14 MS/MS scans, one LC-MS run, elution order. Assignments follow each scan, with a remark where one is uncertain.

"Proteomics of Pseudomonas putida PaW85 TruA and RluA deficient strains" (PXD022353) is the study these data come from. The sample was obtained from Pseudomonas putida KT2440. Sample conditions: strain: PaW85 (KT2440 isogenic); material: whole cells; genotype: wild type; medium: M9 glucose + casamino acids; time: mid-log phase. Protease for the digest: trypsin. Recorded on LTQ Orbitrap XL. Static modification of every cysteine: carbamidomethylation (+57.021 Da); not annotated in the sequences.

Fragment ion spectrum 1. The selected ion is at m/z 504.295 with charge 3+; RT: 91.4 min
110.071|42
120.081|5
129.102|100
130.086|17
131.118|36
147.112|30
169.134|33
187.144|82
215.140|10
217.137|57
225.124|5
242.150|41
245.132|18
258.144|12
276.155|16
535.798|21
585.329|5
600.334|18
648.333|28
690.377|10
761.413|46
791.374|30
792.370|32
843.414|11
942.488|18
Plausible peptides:
1. LQVVKVENPDLQK isolated at M+1	0.99
Elemental formula: C67H116N18O21
Protein: Uncharacterized protein (PP_3611, Q88GV6)
Location: 156-168
Protein's organism: Pseudomonas putida
Fragment matches: 129.102 y1-H2O, 130.086 y1-NH3, 147.112 y1, 225.124 b2-NH3, 242.150 b2, 258.144 y2-NH3, 535.798 y9++, 585.329 y10++, 600.334 y5, 690.377 y12-NH3++, 843.414 y7, 942.488 y8

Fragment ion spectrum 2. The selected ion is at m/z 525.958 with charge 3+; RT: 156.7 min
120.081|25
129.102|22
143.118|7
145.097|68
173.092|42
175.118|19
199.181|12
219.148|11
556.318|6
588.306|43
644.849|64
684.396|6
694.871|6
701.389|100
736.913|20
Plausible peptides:
1. TALLNYRWPGNIR isolated at M+2	0.99
Elemental formula: C72H112N22O18
Protein: Alginate biosynthesis transcriptional regulatory protein AlgB (algB, Q88RJ6)
Location: 353-365
Protein's organism: Pseudomonas putida
Fragment matches: 145.097 a2, 173.092 b2, 175.118 y1, 556.318 y5, 588.306 y9++, 644.849 y10++, 701.389 y11++, 736.913 y12++

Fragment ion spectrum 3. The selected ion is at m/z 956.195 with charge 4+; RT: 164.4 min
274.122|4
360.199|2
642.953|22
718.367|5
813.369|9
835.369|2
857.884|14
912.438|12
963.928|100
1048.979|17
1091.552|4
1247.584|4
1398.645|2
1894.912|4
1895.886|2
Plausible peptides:
1. LCATQPHGLISGSGMDVGLPDGQMGNSEVGHMNLGAGR isolated at M+1	0.90
Elemental formula: C156H254N50O54S4
Protein: 2,3-bisphosphoglycerate-independent phosphoglycerate mutase (gpmI, Q88CX4)
Location: 38-75
Protein's organism: Pseudomonas putida
Fragment matches: 274.122 b2, 360.199 y4, 642.953 y19+++, 718.367 y7, 813.369 b16++, 857.884 y17++, 912.438 y9, 963.928 y19++, 1048.979 y21++, 1091.552 b10, 1398.645 y14, 1894.912 b19

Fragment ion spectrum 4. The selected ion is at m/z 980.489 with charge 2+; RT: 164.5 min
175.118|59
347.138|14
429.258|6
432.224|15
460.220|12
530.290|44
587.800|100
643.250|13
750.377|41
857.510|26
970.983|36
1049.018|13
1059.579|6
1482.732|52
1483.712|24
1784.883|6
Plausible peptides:
1. MSAGIPLDDSDRAGWLVR isolated at M+1	0.90
Elemental formula: C84H135N25O27S
Protein: Gluconokinase (gnuK, Q88HE4)
Location: 48-65
Protein's organism: Pseudomonas putida
Fragment matches: 175.118 y1, 347.138 b4, 432.224 a5, 460.220 b5, 530.290 y9++, 587.800 y10++, 750.377 y13++, 857.510 y7, 970.983 prec-H2O++, 1059.579 y9, 1482.732 y13-NH3, 1784.883 b17

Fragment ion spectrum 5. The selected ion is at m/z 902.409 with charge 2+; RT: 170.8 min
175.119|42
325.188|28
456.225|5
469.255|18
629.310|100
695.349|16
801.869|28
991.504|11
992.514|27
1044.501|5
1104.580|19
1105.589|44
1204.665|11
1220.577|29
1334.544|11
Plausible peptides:
1. AETEDGRWYPEFFR isolated at M+1	0.90
Elemental formula: C83H111N21O25
Protein: NADH-quinone oxidoreductase subunit I (nuoI, Q88FH0)
Location: 82-95
Protein's organism: Pseudomonas putida
Fragment matches: 175.119 y1, 469.255 y3, 629.310 y9++, 695.349 y5, 801.869 y12++, 1044.501 y7

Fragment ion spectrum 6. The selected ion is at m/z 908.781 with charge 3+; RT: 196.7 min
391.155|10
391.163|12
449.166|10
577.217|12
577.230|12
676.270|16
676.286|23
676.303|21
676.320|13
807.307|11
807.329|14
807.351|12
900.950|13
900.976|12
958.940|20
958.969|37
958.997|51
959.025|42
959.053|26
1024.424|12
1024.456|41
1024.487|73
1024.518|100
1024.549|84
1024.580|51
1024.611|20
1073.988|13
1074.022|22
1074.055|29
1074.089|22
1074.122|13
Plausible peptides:
1. ADFDQVMVPNYSPAAFIPVRGEGSR isolated at M+1	0.60
Fragment matches: 449.166 b4, 577.230 b5, 676.286 b6, 807.329 b7, 900.950 y17-NH3++, 958.997 y18++, 1024.518 y19++, 1074.055 y20++

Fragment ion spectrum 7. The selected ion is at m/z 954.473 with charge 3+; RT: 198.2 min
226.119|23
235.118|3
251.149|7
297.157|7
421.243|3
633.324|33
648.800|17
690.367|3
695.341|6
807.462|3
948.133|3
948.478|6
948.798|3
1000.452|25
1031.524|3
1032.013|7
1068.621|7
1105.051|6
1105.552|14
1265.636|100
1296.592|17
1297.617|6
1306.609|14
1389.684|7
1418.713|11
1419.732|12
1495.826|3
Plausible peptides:
1. HPLEVCTYPQAWLPSEAAHAALWGR isolated at M+1	0.60
Fragment matches: 226.119 internal PQ, 235.118 b2, 297.157 internal PQA, 633.324 y12++, 648.800 b11++, 948.133 prec-H2O+++, 948.478 prec-NH3+++, 1000.452 b8, 1265.636 y12, 1296.592 b11, 1306.609 b23-NH3++

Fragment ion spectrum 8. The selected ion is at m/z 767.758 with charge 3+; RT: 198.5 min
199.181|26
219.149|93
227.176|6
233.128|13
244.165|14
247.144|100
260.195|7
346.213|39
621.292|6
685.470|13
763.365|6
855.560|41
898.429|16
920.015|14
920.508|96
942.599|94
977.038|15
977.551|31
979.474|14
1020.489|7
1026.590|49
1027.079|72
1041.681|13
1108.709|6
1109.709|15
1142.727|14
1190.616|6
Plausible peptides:
1. KKYDFSEPYTVSGIQALILK isolated at M+1	0.90
Elemental formula: C108H170N24O31
Protein: Periplasmic cystine-binding protein (fliY, Q88RA6)
Location: 113-132
Protein's organism: Pseudomonas putida
Fragment matches: 260.195 y2, 621.292 b10-H2O++, 685.470 y6, 855.560 y8, 898.429 b7, 942.599 y9, 1041.681 y10, 1142.727 y11

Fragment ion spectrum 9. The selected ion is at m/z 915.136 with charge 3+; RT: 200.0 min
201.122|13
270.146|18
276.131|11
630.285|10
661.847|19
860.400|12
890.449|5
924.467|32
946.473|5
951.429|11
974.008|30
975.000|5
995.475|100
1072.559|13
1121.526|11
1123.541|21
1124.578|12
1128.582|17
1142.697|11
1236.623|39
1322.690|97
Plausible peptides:
1. CEIQVSYAIGVAQPTSISINTFGTGK isolated at M+2	0.45
2. CEIQVSYAIGVAQPTSISLNTFGTGK isolated at M+2	0.15
Mass alone cannot separate the I and L versions.
Fragment matches (first sequence): 630.285 b5, 661.847 y13++, 924.467 y9, 951.429 b8, 1121.526 b10, 1124.578 y11, 1322.690 y13

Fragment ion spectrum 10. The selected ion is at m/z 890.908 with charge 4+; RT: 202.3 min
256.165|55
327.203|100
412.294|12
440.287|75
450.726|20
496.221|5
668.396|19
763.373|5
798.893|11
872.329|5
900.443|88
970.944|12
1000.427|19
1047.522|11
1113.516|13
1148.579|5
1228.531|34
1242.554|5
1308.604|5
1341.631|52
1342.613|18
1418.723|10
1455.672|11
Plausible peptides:
1. ETEVKFDTSKLEAGGDYSFFCTFPGHISMMK isolated at M+1	0.60
Fragment matches: 450.726 y8++, 496.221 y4, 900.443 y8, 970.944 b18-NH3++, 1047.522 y9, 1148.579 y10, 1308.604 y11, 1455.672 y12

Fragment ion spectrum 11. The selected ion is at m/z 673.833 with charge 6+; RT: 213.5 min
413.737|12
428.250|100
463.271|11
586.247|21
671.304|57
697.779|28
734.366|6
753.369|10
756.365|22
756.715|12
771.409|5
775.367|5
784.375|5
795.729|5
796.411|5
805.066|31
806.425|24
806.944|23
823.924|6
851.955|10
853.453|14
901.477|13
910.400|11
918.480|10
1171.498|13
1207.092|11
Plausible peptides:
1. HLSEDEAQKTLDQALPFRDAFIAVGLDSSEMGHPPSK isolated at M+1	0.55
Fragment matches: 428.250 y4, 586.247 y11++, 671.304 y13++, 734.366 internal PFRDAF, 753.369 y7, 756.365 y15++, 775.367 b14-NH3++, 805.066 b21+++, 910.400 b8, 918.480 b25+++, 1171.498 y11, 1207.092 b21++

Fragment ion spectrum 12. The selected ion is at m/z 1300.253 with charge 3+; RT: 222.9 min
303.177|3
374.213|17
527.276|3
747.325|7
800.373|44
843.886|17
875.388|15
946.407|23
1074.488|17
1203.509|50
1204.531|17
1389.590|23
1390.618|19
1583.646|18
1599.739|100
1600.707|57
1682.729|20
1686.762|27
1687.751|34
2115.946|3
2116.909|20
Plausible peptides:
1. QVIADPDDEDGEGELVVGGEWSPLWEQAQDEEAAGR isolated at M+2	0.65
2. QVIADPDEDEGEGDLVVGGEWSPLWEQAQDEEAAGR isolated at M+2	0.25
Another sequence also explains some of the peaks.
Fragment matches (first sequence): 303.177 y3, 374.213 y4, 527.276 b5, 747.325 y7, 800.373 y14++, 843.886 y15++, 875.388 y8, 946.407 y9, 1074.488 y10, 1203.509 y11, 1389.590 y12, 1583.646 b15, 1599.739 y14, 1682.729 b16, 1686.762 y15, 1687.751 y15 iso1, 2115.946 y19

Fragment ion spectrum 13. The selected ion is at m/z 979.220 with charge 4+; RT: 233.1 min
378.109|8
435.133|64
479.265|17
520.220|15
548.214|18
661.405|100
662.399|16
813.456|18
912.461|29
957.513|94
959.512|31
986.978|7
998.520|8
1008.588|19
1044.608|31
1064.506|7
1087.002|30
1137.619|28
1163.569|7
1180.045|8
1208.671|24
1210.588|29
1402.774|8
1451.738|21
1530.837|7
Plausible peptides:
1. AEQIEGHWLVLNYWAEWCGPCRTEIPELNAAAK isolated at M+2	0.50
2. AEQIEGHWLVLN(+0.98)YWAEWCGPCRTEIPELNAAAK isolated at M+1	0.10
The extra dalton could be deamidation or an isotope peak.
Fragment matches (first sequence): 813.456 y8, 986.978 y17++, 1064.506 b9, 1087.002 y19++, 1163.569 b10, 1180.045 y20++

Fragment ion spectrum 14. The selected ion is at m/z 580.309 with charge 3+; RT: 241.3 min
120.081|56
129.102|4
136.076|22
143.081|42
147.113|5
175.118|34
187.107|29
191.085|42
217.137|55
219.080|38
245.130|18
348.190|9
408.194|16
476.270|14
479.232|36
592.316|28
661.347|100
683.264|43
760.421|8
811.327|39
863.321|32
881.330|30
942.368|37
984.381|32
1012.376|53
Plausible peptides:
1. MLYAIIASDVANSLEK isolated at M+1	0.99
Elemental formula: C77H128N18O25S
Protein: Enzyme (yciI, Q88EG3)
Location: 12-27
Protein's organism: Pseudomonas putida
Fragment matches: 129.102 y1-H2O, 136.076 Y immonium, 147.113 y1, 217.137 a2, 245.130 b2, 348.190 internal LYA, 408.194 b3, 476.270 y4, 479.232 b4, 592.316 b5, 661.347 y6, 760.421 y7